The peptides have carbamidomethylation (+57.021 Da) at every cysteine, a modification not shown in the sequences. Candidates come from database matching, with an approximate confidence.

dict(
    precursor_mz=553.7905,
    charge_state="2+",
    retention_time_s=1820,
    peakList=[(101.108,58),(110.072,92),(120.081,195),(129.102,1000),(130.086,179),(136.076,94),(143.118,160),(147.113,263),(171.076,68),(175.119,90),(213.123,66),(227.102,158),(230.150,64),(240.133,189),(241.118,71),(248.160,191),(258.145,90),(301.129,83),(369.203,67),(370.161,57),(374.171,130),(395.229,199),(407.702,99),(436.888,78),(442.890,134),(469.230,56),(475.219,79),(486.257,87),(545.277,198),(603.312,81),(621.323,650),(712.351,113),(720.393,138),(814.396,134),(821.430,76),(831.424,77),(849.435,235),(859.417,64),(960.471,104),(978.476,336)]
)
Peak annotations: y1 +K 147.113, y2 +T 248.160, y3 +F 395.229, y5 +PE 621.323, y6 +V 720.393, y7 +E 849.435, y8 +E 978.476, b2 +KE 258.145, b4 +EV 486.257, b6 +PE 712.351, b7 +F 859.417, b8 +T 960.471, y1-H2O 129.102, y1-NH3 130.086, y5-H2O 603.312, y7-H2O 831.424, b2-H2O 240.133, b2-NH3 241.118, b3-NH3 370.161, b4-NH3 469.230, a1 101.108, a2 230.150, p-NH3(2+) 545.277, int(PE) 227.102, int(PEF) 374.171, int(PEFT) 475.219, Imm-F 120.081
Peptide call: KEEVPEFTK, 99%
Modified residues: none; Formula: C50H79N11O17; Error: +0.8 ppm; Matched intensity: 80%; Protein match: NADPH--cytochrome P450 reductase (POR, P16435); Neutral mass: 1105.566 Da; Order not shown by the fragments: P5-E6

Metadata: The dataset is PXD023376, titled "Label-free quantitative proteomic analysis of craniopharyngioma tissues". The material is from Homo sapiens. Sample conditions: material: tumor tissue; clinical group: papillary craniopharyngioma. Digestion: trypsin. MS instrument: Q Exactive Plus | fragmentation: HCD.